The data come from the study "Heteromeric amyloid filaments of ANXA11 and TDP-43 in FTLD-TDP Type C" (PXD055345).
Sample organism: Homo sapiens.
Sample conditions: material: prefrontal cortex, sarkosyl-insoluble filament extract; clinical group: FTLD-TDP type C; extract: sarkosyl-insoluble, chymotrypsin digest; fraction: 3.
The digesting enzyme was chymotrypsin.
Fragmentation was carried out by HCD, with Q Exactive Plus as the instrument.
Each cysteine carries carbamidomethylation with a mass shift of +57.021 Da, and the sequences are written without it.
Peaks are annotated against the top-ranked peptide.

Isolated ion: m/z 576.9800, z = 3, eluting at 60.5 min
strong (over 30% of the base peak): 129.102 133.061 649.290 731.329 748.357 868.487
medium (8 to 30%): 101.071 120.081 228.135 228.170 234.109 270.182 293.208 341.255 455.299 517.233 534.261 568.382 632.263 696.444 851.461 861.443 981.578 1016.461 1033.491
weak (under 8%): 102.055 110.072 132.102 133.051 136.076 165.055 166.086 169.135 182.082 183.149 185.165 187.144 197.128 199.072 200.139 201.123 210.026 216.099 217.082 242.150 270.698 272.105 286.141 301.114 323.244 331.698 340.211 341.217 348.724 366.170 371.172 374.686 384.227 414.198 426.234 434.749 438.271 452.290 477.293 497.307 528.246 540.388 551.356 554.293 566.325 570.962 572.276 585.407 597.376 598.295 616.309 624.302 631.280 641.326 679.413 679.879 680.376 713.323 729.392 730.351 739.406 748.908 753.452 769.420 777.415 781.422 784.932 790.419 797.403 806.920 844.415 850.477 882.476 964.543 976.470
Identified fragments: 133.061: y1, 234.109: y2, 534.261: y5, 649.290: y6, 748.357: y7, 374.686: y7^2+, 861.443: y8, 976.470: y9, 1033.491: y10, 228.170: b2, 341.255: b3, 455.299: b4, 568.382: b5, 696.444: b6, 348.724: b6^2+, 753.452: b7, 868.487: b8, 434.749: b8^2+, 981.578: b9, 216.099: y2-H2O, 217.082: y2-NH3, 517.233: y5-NH3, 631.280: y6-H2O, 632.263: y6-NH3, 730.351: y7-H2O, 731.329: y7-NH3, 366.170: y7-NH3^2+, 844.415: y8-NH3, 1016.461: y10-NH3, 572.276: y11-H2O^2+, 806.920: y15-NH3^2+, 323.244: b3-H2O, 438.271: b4-NH3, 551.356: b5-NH3, 679.413: b6-NH3, 340.211: b6-NH3^2+, 850.477: b8-H2O, 851.461: b8-NH3, 426.234: b8-NH3^2+, 964.543: b9-NH3, 739.406: b14-H2O^2+, 790.419: b15-NH3^2+, 540.388: a5, 200.139: IN-CO internal, 228.135: IN internal, 242.150: LQ internal, 286.141: GDI internal, 301.114: QGD internal, 341.217: INL internal, 414.198: LQGD internal, 101.071: imm Q
Hits:
1. VKINLQGDIVDRGSTN (prob. 98%)
PTMs: none | Chemical formula: C72H125N23O26 | Calculated mass: 1727.9166 Da | Intensity explained: 71% | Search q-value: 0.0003 | Precursor neutral mass: 1727.918 Da | Termini: one end was not made by the enzyme